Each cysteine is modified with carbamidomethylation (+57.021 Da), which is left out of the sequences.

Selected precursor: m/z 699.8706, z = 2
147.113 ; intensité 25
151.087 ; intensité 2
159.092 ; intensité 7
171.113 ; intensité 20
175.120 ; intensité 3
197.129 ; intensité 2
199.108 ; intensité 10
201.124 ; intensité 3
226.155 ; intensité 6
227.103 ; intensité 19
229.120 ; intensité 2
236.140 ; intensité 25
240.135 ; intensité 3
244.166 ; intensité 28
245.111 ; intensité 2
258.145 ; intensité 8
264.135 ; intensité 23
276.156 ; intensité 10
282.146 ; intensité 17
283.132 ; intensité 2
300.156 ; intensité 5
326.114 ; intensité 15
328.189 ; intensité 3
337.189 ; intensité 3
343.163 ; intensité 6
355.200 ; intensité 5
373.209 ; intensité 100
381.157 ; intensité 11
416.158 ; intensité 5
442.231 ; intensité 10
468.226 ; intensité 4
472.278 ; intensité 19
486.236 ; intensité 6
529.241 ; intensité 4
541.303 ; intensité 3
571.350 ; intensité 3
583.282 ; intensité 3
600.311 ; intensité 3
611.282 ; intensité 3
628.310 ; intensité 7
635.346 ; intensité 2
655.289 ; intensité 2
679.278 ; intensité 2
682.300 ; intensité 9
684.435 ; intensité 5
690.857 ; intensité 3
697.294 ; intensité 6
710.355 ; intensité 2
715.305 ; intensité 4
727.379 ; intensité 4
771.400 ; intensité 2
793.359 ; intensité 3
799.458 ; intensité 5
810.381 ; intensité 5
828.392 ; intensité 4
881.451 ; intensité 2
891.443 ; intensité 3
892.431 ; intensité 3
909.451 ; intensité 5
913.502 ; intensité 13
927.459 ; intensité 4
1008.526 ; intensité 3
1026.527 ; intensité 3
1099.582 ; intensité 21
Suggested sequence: (+42.01)-EKWNDLVVPEK
Reliability: 85%
Modifications: acetylation on the N-terminus
Chemical formula: C64H99N15O20
Calculated mass: 1397.7191 Da
Explained intensity: 65%
Neutral mass: 1397.727 Da
Order not fixed by the main ion series: E1-K2
Peak assignments:
* 147.11 = y1
* 276.16 = y2
* 373.21 = y3
* 472.28 = y4
* 571.35 = y5
* 684.44 = y6
* 799.46 = y7
* 913.50 = y8
* 1099.58 = y9
* 300.16 = b2
* 486.24 = b3
* 715.31 = b5
* 828.39 = b6
* 927.46 = b7
* 1026.53 = b8
* 258.15 = y2-H2O
* 355.20 = y3-H2O
* 282.15 = b2-H2O
* 283.13 = b2-NH3
* 468.23 = b3-H2O
* 697.29 = b5-H2O
* 810.38 = b6-H2O
* 909.45 = b7-H2O
* 1008.53 = b8-H2O
* 690.86 = p-H2O 2+
* 197.13 = internal VP
* 199.11 = internal PE-CO
* 201.12 = internal DL-CO
* 227.10 = internal PE
* 229.12 = internal DL
* 328.19 = internal DLV
* 343.16 = internal NDL
* 416.16 = internal WND
* 442.23 = internal NDLV
* 529.24 = internal WNDL
* 159.09 = Imm-W

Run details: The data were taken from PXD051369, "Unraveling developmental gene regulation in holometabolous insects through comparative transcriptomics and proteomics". Biological source: Bombyx mori. Sample details: material: whole animal; time: pupa, day 3 post-pupation; stage: pupa. Digestion enzyme: trypsin. Precursors were fragmented using HCD; instrument: Orbitrap Exploris 480.